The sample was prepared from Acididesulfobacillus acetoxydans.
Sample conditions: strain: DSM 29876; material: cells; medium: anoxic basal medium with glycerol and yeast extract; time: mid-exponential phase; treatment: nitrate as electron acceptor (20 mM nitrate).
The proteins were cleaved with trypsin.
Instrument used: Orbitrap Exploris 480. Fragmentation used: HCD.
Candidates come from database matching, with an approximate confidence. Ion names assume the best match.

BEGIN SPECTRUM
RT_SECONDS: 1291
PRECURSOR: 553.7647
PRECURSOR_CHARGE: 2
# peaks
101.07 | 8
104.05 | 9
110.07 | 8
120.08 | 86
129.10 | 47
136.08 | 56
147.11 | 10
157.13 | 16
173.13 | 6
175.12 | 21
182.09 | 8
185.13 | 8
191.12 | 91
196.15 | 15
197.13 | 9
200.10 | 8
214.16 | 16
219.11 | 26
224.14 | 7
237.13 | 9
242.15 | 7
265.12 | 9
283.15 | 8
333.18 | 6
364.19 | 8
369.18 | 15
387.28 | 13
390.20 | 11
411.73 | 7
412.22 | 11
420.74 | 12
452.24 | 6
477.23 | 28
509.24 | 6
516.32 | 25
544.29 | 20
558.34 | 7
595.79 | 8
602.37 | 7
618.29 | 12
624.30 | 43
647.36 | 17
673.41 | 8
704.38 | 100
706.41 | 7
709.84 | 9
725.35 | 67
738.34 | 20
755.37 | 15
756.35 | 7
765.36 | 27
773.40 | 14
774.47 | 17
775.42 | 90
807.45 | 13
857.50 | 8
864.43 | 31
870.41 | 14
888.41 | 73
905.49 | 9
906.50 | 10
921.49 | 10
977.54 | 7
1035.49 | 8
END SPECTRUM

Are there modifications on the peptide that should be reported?
None to report.

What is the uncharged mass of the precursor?
A neutral mass of 1105.515 Da follows from (m/z − 1.00728) × 2.

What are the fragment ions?
191.12 a2
120.08 imm F
888.41 y8
725.35 y7
136.08 imm Y
129.10 y1-H2O
624.30 y6
477.23 y5
219.11 b2
870.41 y8-H2O
390.20 y4
147.11 y1
237.13 internal-YT-CO
265.12 internal-YT
1035.49 y9
756.35 b7-H2O
509.24 y9-H2O²⁺
333.18 y3

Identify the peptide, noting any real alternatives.
AFYTFSGGEK (confidence 99%)
Probable second peptide in the scan: QATKDAGTIAGMEVLR, charge 3, m/z 554.30; its peaks: y1 175.12, b2 200.10, y3 387.28, y4 516.32, y5 647.36, y6 704.38, y7 775.42